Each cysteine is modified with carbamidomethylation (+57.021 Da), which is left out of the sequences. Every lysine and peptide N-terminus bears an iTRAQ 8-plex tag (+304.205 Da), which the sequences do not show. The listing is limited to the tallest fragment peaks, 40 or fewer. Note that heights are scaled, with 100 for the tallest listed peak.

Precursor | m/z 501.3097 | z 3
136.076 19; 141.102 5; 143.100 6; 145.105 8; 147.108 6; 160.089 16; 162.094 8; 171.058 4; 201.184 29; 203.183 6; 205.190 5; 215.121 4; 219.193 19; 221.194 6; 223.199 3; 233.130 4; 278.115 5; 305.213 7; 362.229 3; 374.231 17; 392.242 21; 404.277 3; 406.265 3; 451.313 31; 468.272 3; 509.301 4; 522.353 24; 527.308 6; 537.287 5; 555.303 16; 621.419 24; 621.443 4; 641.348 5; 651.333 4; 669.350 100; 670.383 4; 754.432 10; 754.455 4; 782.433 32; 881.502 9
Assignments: y1 +K 451.313; y2 +A 522.353; y3 +V 621.419; b1 +S 392.242; b2 +Y 555.303; b3 +N 669.350; b4 +L 782.433; b5 +V 881.502; b2-18 537.287; b3-18 651.333; a2 527.308; a3 641.348; a4 754.432; imm Y 136.076; intact tag 305.213
Likeliest peptide: SYNLVVAK (99%)
Modifications: only the fixed ones
Elemental formula: C55[13C]14H116N16[15N]2O18
Source protein: Band 4.1-like protein 2 (Epb41l2, O70318)
Protein positions: 86-93
Species: Mus musculus
Measured neutral mass: 1500.907 Da
Order not shown by the fragments: none

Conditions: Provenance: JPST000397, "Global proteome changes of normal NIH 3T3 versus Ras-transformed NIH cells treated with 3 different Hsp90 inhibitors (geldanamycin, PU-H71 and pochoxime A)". The specimen is from Mus musculus. The sample: material: cultured fibroblast cells; time: 24 h treatment; medium: DMEM with 10% fetal bovine serum; mixed in run: normal NIH-3T3 and Ras-transformed NIH-3T3 cells treated with vehicle (DMSO), geldanamycin, PU-H71 or pochoxime A. The peptides come from proteins digested with trypsin. MS instrument: TripleTOF 5600.